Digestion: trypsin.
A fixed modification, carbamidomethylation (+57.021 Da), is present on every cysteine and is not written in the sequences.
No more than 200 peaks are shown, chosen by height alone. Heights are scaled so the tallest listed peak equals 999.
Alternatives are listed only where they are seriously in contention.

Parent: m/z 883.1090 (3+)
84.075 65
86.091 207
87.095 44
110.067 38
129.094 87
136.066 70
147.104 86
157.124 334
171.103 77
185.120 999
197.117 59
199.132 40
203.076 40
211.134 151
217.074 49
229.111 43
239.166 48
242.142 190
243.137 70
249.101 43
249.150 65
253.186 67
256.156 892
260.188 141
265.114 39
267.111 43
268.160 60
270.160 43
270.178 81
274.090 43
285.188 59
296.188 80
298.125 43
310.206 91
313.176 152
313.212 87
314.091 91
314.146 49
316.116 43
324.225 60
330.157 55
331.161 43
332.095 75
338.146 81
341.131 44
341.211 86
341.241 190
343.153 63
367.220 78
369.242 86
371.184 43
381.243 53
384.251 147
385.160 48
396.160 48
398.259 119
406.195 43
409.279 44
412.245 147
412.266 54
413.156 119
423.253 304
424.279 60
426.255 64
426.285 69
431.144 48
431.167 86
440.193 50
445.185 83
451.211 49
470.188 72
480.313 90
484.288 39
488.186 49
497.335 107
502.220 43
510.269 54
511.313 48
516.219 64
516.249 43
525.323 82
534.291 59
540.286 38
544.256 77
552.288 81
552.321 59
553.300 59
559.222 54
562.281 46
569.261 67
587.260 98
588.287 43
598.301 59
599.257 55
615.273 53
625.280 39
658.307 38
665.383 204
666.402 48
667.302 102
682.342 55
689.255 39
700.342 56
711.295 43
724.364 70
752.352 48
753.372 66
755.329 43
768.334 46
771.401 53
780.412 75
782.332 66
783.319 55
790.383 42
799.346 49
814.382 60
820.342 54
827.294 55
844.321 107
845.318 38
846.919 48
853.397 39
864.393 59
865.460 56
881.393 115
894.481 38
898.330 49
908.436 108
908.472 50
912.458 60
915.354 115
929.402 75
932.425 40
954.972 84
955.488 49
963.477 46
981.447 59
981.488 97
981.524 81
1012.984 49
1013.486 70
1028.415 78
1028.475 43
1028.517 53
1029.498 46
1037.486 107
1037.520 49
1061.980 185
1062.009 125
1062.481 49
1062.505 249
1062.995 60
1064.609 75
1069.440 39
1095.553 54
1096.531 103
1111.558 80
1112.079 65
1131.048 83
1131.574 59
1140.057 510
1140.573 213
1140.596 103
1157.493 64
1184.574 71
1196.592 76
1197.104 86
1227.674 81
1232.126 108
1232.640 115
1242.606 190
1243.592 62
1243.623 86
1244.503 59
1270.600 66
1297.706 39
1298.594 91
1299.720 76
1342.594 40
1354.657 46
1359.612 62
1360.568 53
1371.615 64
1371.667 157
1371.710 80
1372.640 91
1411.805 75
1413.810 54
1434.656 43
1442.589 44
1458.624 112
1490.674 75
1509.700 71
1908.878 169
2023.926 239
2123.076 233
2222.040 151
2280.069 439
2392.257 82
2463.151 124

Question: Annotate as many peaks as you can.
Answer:
338.15	int. AHE
369.24	b(4)
406.20	int. LEY
423.25	y(3)
534.29	y(4)-H2O
665.38	y(5)
780.41	y(6)
790.38	y(13) 2+
846.92	y(14) 2+
963.48	y(8)-H2O
981.49	y(8)
1062.01	y(18) 2+
1062.51	y(18) 2+ 13C
1095.55	y(9)
1131.05	y(20)-H2O 2+
1140.06	y(20) 2+
1196.59	y(21) 2+
1197.10	y(21) 2+ 13C
1232.13	y(22) 2+
1242.61	y(10)
1371.67	y(11)
1490.67	y(12)-H2O
1908.88	y(16)
2023.93	y(17)
2222.04	y(19)

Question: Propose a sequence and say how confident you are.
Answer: LAALGVVDSEIAHEFNSNDLEYLK [high, 99%]

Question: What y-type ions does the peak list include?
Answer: y3, y5, y6, y8, y9, y10, y11, y13, y14, y16, y17, y18, y19, y20, y21 and y22.

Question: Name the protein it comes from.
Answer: Isoleucine--tRNA ligase (ileS, A0AAX0RJK4, Helicobacter pylori), residues 273 to 296.